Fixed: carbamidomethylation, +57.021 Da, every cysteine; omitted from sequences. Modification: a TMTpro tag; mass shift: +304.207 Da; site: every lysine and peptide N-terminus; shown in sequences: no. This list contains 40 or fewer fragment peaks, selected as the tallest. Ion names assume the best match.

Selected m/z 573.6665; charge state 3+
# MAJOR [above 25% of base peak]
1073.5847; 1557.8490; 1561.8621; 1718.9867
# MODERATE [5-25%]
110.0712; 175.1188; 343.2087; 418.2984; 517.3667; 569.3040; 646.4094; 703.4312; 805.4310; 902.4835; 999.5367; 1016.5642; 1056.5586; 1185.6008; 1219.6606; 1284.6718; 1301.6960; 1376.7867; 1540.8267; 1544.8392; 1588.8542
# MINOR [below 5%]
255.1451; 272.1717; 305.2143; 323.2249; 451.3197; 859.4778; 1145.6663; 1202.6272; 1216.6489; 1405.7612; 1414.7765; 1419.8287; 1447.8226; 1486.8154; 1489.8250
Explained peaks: y1 = 175.1188, y2-NH3 = 255.1451, y2 = 272.1717, cleaved tag = 305.2143, y3 = 343.2087, b1 = 418.2984, b2 = 517.3667, y5 = 569.3040, b3 = 646.4094, b4 = 703.4312, y7-NH3 = 805.4310, y8-NH3 = 902.4835, y9-NH3 = 999.5367, y9 = 1016.5642, y10-NH3 = 1056.5586, y10 = 1073.5847, y11-NH3 = 1185.6008, y11 = 1202.6272, y12-NH3 = 1284.6718, y12 = 1301.6960, b10 = 1376.7867, a11 = 1419.8287, b11 = 1447.8226, precursor = 1718.9867
Top hit: LVEGPPPRPEAPR [99%]
Modifications: only the fixed ones | Intensity explained: 55% | Cleavages seen: 8 of 12 | Species: Rattus norvegicus | Residues whose order the peaks leave open: P5-R8, P9-E10

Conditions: The analysed material came from Rattus norvegicus. The sample was digested using trypsin. The data come from Q Exactive HF.